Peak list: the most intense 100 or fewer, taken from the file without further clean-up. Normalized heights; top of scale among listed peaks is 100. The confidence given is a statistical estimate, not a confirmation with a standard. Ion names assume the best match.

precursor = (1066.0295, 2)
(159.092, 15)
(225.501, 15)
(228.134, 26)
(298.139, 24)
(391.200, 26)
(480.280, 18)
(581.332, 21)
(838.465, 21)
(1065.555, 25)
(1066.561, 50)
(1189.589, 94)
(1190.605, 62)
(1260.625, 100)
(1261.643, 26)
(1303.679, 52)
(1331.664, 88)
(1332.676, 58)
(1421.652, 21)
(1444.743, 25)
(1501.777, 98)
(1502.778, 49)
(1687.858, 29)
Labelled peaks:
ion	m/z
y12	1260.625
y15	1501.777
y11	1189.589
y13	1331.664
y13+i	1332.676
y15+i	1502.778
y16	1687.858
int(VQ)	228.134
y14	1444.743
b3-18	298.139
y5	581.332
y8	838.465
y4	480.280
imm W	159.092
Potential peptides:
- ESVQWGLAAGMYSGLTYGLK	high
Calculated mass: 2130.0456 Da
Error: -0.5 ppm
Backbone bonds with an ion: 9 of 19
Protein: Uncharacterized protein (LOC101260856, A0A3Q7EF07)
Organism: Solanum lycopersicum
Order taken from the database: E1-Q4, G10-Y12, S13-L15, Y17-K20

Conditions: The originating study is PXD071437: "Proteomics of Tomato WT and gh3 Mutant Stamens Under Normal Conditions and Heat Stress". In terms of species, the sample is from Solanum lycopersicum. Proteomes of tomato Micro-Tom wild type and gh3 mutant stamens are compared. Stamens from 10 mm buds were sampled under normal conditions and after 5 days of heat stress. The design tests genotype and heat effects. The sample: strain: Micro-Tom; material: stamens from 10 mm floral buds. The sample was digested using trypsin. Acquired on Q Exactive.